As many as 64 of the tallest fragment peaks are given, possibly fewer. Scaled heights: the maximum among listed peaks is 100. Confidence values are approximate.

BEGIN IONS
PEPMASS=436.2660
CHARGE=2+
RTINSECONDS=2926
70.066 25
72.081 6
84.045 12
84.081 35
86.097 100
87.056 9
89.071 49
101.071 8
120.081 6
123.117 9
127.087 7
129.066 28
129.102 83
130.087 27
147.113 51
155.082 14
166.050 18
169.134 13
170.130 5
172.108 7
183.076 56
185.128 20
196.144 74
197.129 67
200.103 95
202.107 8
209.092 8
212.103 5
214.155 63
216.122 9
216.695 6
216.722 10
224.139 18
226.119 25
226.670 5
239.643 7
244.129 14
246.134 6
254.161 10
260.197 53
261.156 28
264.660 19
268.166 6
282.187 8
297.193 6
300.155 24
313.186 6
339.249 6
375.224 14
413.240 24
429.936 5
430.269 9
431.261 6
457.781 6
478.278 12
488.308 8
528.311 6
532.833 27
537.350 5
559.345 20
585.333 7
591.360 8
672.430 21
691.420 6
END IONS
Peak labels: 147.11 y1 +K, 260.20 y2 +I, 375.22 y3 +D, 488.31 y4 +L, 559.35 y5 +A, 672.43 y6 +I, 200.10 b2 +AQ, 313.19 b3 +I, 129.10 y1-H2O, 130.09 y1-NH3, 183.08 b2-NH3, 172.11 a2, 300.16 ALD internal, 413.24 IALD internal, 84.05 immonium Q-NH3, 84.08 immonium K-NH3, 86.10 immonium L/I, 101.07 immonium Q
Proposed peptide: AQIALDIK, 0.99
Modified residues: none; Formula: C39H70N10O12; Theoretical neutral mass: 870.5175 Da; Error: -0.0 ppm; Explained intensity: 47%; Protein's organism: Mus musculus

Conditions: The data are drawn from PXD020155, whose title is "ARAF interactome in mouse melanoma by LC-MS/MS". The sample under study is from Mus musculus. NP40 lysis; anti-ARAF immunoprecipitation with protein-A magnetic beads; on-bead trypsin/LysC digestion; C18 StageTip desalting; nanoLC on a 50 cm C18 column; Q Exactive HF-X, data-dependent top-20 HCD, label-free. The proteins had been digested by trypsin. Instrument: Q Exactive HF-X, HCD.